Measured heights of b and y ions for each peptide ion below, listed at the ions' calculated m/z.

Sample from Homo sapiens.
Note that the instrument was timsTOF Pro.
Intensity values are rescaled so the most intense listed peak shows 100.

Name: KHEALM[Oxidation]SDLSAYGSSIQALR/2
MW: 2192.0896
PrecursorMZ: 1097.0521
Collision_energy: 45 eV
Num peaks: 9
466.241 66 b4
487.299 31 y4
579.325 52 b5
687.415 52 y6
726.360 41 b6
928.419 94 b8
1065.569 100 y10
1152.601 58 y11
1467.744 17 y14

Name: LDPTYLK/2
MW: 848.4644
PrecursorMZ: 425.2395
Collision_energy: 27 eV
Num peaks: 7
260.197 42 y2
423.260 57 y3
524.308 69 y4
590.282 36 b5
621.361 100 y5
703.366 38 b6
736.388 33 y6

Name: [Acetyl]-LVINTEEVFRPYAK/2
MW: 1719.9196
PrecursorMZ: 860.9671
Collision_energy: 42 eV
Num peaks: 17
255.170 47 b2
368.254 76 b3
478.266 83 y4
482.297 58 b4
583.345 90 b5
634.367 69 y5
712.388 18 b6
781.436 100 y6
841.430 40 b7
880.504 61 y7
940.499 10 b8
1009.547 52 y8
1138.589 28 y9
1239.637 30 y10
1243.668 61 b10
1353.680 56 y11
1466.764 38 y12

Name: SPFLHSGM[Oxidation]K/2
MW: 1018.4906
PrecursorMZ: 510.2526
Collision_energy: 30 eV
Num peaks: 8
332.160 53 b3
351.170 60 y3
438.202 56 y4
575.261 31 y5
688.345 100 y6
726.357 29 b7
835.413 53 y7
873.392 73 b8

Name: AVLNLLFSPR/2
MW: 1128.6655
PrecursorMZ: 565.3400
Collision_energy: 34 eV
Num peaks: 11
272.172 29 y2
284.197 16 b3
359.204 22 y3
398.240 17 b4
506.272 77 y4
511.324 15 b5
619.356 100 y5
624.408 11 b6
732.440 64 y6
846.483 72 y7
959.567 40 y8